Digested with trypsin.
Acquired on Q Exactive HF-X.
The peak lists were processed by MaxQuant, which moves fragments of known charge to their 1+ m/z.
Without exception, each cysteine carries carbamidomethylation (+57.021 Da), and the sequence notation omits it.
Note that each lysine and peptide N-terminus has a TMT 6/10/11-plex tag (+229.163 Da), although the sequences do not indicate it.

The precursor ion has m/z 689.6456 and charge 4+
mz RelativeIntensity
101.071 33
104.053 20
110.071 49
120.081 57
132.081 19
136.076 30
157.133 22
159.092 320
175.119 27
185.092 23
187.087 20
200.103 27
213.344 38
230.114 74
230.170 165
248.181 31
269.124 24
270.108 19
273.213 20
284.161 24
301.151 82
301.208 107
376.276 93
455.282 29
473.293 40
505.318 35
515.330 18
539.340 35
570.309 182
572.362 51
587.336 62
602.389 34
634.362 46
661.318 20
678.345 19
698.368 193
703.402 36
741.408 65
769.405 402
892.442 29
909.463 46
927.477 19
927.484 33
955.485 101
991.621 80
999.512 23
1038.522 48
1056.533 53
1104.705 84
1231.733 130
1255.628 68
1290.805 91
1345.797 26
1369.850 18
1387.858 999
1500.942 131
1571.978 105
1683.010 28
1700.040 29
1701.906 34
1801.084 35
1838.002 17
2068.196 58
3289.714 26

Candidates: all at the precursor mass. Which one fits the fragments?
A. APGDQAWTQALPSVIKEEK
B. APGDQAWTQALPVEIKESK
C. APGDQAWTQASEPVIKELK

A, which is APGDQAWTQALPSVIKEEK. Looking at matched b and y ions, we get 20 for A, 15 for B and 13 for C.

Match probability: 99%
Peaks accounted for:
mz,ion
101.071,Q immonium
159.092,W immonium
185.092,int PS
200.103,int QA
230.114,int TQ
230.170,tag ion
270.108,int PGD
273.213,a1
284.161,int PSV
301.151,int TQA
301.208,b1
376.276,y1
455.282,b3
505.318,y2
570.309,b4
602.389,y6(2+)
634.362,y3
698.368,b5
741.408,a6
769.405,b6
927.484,a7
955.485,b7
991.621,y4
1038.522,b8-H2O
1056.533,b8
1104.705,y5
1255.628,b10
1290.805,y7
1369.850,y8-H2O
1387.858,y8
1500.942,y9
1571.978,y10
1683.010,y11-NH3
1700.040,y11
1801.084,y12